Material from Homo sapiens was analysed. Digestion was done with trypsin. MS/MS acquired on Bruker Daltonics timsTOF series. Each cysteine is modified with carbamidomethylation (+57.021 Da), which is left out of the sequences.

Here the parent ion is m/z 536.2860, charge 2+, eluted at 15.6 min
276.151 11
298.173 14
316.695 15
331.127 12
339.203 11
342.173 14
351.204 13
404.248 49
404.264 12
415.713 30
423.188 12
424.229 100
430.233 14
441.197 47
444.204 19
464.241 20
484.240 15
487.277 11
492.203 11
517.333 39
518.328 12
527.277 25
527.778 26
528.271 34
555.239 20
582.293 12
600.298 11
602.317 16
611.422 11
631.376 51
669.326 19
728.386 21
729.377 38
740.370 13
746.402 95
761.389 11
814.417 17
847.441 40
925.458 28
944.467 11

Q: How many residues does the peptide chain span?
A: The peptide is 9 residues long.

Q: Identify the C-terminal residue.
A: Lysine, written K.

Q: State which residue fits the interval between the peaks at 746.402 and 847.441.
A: For a gap of 101.039, the match is threonine (T), with residue mass 101.048.

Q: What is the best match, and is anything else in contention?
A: [-17.0265]-QLTDNLKEK (prob. 99%)

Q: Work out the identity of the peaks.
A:
  276.151 y2
  298.173 a3
  404.248 y3
  415.713 y7-NH3++
  423.188 b4-H2O
  424.229 y7++
  441.197 b4
  444.204 LTDN internal
  517.333 y4
  527.277 prec-H2O++
  527.778 prec-NH3++
  555.239 b5
  631.376 y5
  728.386 y6-H2O
  729.377 y6-NH3
  746.402 y6
  847.441 y7
  925.458 b8

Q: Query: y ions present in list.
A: y2, y3, y4, y5, y6 and y7.

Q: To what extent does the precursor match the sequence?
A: We calculate m/z 536.2877, so the error is -3.1 ppm.

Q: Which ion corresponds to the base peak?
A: That peak, m/z 424.229, is y7++: the last 7 residues (TDNLKEK), charge 2+.

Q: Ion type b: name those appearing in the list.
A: b4, b5 and b8.